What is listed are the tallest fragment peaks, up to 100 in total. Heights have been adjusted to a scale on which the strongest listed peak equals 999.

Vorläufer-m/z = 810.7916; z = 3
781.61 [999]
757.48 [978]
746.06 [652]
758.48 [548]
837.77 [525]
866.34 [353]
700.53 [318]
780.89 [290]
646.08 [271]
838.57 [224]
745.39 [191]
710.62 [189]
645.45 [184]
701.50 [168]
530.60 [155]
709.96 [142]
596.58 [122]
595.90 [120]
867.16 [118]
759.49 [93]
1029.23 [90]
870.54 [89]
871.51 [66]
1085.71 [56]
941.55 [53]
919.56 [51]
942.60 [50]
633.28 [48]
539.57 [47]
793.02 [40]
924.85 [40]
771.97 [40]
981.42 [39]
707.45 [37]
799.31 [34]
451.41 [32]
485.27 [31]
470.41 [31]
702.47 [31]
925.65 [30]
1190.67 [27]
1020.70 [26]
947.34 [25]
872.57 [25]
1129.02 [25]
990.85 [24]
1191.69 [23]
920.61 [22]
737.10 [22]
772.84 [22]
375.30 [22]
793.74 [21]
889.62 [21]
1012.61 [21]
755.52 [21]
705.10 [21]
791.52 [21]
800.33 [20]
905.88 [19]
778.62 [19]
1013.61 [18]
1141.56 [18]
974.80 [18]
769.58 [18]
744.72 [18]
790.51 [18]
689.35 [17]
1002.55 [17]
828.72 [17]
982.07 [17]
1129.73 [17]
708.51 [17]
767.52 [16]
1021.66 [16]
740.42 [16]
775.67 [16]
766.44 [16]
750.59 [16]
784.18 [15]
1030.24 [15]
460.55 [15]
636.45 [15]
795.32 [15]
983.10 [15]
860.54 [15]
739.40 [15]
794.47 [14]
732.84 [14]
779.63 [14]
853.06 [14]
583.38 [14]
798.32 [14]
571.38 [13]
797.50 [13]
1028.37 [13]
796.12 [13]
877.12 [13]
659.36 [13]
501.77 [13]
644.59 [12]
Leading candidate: [+304.2071]-AMEAVLTGLVEAALGPEVLSR
Assignment confidence: confident
Modified residues: a TMTpro tag on the N-terminus
Bond coverage: 11 of 20
Organism: Homo sapiens
Measured neutral mass: 2429.353 Da
Peak assignments:
375.30: y(3)
595.90: b(9)^2+
645.45: b(10)^2+
700.53: y(6)
701.50: y(6) iso1
707.45: b(4)
708.51: b(4) iso1
709.96: b(11)^2+
745.39: b(12)^2+
757.48: y(7)
758.48: y(7) iso1
780.89: b(13)^2+
837.77: b(14)^2+
866.34: b(15)^2+
870.54: y(8)
919.56: b(6)
920.61: b(6) iso1
941.55: y(9)
1012.61: y(10)
1020.70: b(7)
1021.66: b(7) iso1
1190.67: b(9)
1191.69: b(9) iso1

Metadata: The sample derives from Homo sapiens. Conditions of this sample: strain: HEK293T; material: cultured cells; extract: AHA-labelled newly synthesized proteins, streptavidin enrichment. Proteolysis was carried out with trypsin. The spectra come from Orbitrap Fusion Lumos, and fragmentation was by CID. Low-resolution MS/MS; allow 0.5 m/z on fragment masses.